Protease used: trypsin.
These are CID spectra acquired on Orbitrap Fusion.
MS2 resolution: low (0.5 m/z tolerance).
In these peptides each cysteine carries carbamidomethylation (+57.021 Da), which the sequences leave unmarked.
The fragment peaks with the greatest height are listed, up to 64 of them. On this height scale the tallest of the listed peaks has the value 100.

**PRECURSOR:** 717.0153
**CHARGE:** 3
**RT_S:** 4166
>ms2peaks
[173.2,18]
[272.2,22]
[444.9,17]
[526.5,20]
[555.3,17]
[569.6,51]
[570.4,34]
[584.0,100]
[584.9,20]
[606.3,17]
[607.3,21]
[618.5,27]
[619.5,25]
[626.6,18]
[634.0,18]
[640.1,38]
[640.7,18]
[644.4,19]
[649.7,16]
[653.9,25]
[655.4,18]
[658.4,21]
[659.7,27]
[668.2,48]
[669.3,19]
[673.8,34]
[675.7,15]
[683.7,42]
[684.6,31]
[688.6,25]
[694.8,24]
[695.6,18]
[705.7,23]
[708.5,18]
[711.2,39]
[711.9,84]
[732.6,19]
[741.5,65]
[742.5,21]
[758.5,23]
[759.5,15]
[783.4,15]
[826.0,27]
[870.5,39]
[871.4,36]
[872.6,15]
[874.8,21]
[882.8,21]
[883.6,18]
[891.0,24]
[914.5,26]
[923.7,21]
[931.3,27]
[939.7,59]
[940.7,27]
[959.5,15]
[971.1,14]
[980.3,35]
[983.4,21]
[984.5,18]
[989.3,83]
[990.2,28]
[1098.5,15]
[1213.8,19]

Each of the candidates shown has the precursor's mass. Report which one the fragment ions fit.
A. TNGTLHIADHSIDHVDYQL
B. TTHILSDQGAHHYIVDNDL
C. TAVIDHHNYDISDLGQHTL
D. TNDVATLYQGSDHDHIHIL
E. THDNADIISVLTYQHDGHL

C fits best. Matched b and y ions per candidate: 3 for A, 2 for B, 19 for C, 1 for D and 3 for E.

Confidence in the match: 99%
Interpreted peaks:
555.3,y5
668.2,y6
783.4,y7
870.5,y8
983.4,y9
1098.5,y10
688.6,y12++
882.8,y15++
939.7,y16++
989.3,y17++
173.2,b2
272.2,b3
444.9,b8++
526.5,b9++
584.0,b10++
640.7,b11++
741.5,b13++
673.8,b18+++
683.7,b12++ or y18+++
711.2,p-H2O+++
669.3,y6 isotope